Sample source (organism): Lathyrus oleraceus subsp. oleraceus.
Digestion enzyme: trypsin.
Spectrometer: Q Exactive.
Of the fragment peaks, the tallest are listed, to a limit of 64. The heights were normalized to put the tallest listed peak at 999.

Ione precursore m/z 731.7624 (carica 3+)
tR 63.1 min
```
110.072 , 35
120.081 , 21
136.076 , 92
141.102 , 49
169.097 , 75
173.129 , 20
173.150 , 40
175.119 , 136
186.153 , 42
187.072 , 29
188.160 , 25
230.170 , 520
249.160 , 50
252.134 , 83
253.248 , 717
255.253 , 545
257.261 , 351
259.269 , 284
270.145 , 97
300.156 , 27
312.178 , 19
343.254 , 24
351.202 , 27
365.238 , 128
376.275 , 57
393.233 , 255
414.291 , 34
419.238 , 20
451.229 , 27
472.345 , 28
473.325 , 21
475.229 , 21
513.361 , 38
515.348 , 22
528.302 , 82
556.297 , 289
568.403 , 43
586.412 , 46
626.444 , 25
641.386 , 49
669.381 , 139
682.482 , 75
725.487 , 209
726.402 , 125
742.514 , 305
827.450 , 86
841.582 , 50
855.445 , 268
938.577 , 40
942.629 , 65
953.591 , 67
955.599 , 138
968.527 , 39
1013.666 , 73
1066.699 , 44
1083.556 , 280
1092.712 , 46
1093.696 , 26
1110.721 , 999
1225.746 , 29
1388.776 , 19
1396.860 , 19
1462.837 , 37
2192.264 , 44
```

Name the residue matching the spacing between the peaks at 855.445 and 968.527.
Difference 113.082, in line with leucine or isoleucine (L/I) (residue mass 113.084).

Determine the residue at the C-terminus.
Arginine, written R.

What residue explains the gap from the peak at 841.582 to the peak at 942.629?
The spacing of 101.047 matches threonine (T), whose residue mass is 101.048.

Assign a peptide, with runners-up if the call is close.
(+229.16)-YYIGEIDPATVPLK(+229.16)R
Conf.: near certain, 99%
Alternative assignments: none close

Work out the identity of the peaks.
Y immonium 136.076, PA-CO internal 141.102, PA internal 169.097, y1+ 175.119, GE internal 187.072, tag ion 230.170, PAT-H2O internal 252.134, PAT internal 270.145, IGE internal 300.156, a1+ 365.238, b1+ 393.233, y2-NH3+ 515.348, a2+ 528.302, b2+ 556.297, PLK(+229.16) internal 568.403, a3+ 641.386, b3+ 669.381, y4-NH3+ 725.487, b4+ 726.402, y4+ 742.514, a5+ 827.450, y5+ 841.582, b5+ 855.445, y6+ 942.629, b6+ 968.527, y7+ 1013.666, b7+ 1083.556, y8-H2O+ 1092.712, y8-NH3+ 1093.696, y8+ 1110.721, y9+ 1225.746